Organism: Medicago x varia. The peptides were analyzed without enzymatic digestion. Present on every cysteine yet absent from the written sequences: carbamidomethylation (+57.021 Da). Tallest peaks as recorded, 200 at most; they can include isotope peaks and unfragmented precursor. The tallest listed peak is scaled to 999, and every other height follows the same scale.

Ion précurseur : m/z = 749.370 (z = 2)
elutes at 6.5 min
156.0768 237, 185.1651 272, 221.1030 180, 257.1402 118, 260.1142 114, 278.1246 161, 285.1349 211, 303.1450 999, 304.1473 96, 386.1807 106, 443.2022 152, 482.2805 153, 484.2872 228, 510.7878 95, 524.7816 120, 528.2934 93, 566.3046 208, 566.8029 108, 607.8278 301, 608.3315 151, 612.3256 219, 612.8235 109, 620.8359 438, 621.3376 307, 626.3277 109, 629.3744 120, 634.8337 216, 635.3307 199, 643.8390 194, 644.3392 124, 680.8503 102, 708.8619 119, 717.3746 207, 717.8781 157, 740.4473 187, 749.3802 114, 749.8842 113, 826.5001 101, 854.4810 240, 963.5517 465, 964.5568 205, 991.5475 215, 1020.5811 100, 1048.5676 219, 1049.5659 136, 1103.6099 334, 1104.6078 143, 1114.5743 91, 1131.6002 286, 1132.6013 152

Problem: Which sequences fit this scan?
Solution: VIDRQKNHGM(ox)HF - confident

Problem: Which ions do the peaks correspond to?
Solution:
303.1450 y_2
484.2872 b_4
740.4473 b_6
854.4810 b_7
991.5475 b_8
1048.5676 b_9
524.7816 b_9++
285.1349 y_2-H2O
386.1807 y_3-CH4SO
443.2022 y_4-CH4SO
1131.6002 b_10-CH4SO
185.1651 a_2
963.5517 a_8
717.3746 p-CH4SO++
304.1473 y_2 13C
717.8781 p-CH4SO++ 13C
964.5568 a_8 13C
1049.5659 b_9 13C
1132.6013 b_10-CH4SO 13C

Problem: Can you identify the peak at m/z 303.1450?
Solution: The signal at m/z 303.1450 is annotated y_2: the last 2 residues (HF), charge 1+.

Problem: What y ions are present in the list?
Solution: y2.

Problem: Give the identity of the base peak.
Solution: The peak at m/z 303.1450 is y_2: the last 2 residues (HF), charge 1+.

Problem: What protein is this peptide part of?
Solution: Ribulose bisphosphate carboxylase large chain (rbcL, P04991, Medicago sativa), residues 300 to 311; number of other genes with the same peptide: 7.